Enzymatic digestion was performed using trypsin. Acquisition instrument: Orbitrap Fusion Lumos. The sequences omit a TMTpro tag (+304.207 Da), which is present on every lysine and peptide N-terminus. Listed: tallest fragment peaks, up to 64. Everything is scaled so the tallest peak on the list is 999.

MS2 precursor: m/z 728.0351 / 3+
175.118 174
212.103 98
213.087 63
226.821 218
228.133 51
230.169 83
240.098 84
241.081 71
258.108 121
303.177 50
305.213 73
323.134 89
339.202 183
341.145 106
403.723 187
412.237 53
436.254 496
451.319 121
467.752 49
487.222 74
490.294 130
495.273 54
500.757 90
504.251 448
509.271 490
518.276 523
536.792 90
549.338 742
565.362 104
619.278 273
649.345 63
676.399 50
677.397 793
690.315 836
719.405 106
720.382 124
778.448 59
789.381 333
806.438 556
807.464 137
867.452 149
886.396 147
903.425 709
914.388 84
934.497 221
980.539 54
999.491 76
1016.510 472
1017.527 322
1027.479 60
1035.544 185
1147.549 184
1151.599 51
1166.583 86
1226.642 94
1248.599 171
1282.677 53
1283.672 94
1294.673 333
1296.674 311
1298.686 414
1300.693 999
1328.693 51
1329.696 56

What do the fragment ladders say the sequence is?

Neutral mass 2181.083 Da (precursor m/z 728.0351, 3+).

From a start of water plus a proton (19.018), the y ions read from the C-terminal end:
y1 175.118: +156.100 = R
y? 303.177: +128.059 = a gap consistent with Q, or A + G
y? 504.251: +201.074 = a gap consistent with N + S
y? 619.278: +115.027 = D
y? 690.315: +71.037 = A
y? 789.381: +99.066 = V
y? 903.425: +114.044 = N
y? 1016.510: +113.085 = L/I
y? 1147.549: +131.039 = M
y? 1248.599: +101.050 = T
Taking the last y ion from MH+ leaves 933.49 = an unread stretch

b ladder as read from the N-terminus, with a proton (1.007) as the base:
b1 436.254: +435.247 = M with the terminal +304.21
b2 549.338: +113.084 = L/I
b3 677.397: +128.059 = Q
b4 806.438: +129.041 = E
b5 934.497: +128.059 = Q
b6 1035.544: +101.047 = T
b7 1166.583: +131.039 = M

These singly charged ions give only part of the sequence: MLQEQTMLNVAD[201.074][128.059]R. I and L are not distinguished.

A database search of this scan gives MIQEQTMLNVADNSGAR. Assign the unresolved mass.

NS weighs 201.075, for the gap of 201.074.
GA weighs 128.059, for the gap of 128.059.
Peptide mass: 2181.084 Da (calculated).

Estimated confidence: 0.99
Fragment ions: 175.118: y1 | 303.177: y3 | 504.251: y5 | 619.278: y6 | 690.315: y7 | 789.381: y8 | 903.425: y9 | 1016.510: y10 | 1147.549: y11 | 1248.599: y12 | 436.254: b1 | 549.338: b2 | 677.397: b3 | 806.438: b4 | 934.497: b5 | 1035.544: b6 | 1166.583: b7 | 487.222: y5-NH3 | 886.396: y9-NH3 | 999.491: y10-NH3 | 1017.527: b6-H2O | 778.448: a4 | 228.133: int LN | 240.098: int QE-H2O | 258.108: int QE | 305.213: tag ion
Likely also present: GASEAFISTLR, 2+, precursor 728.41. Ions: 649.345: b4 | 720.382: b5 | 867.452: b6 | 980.539: b7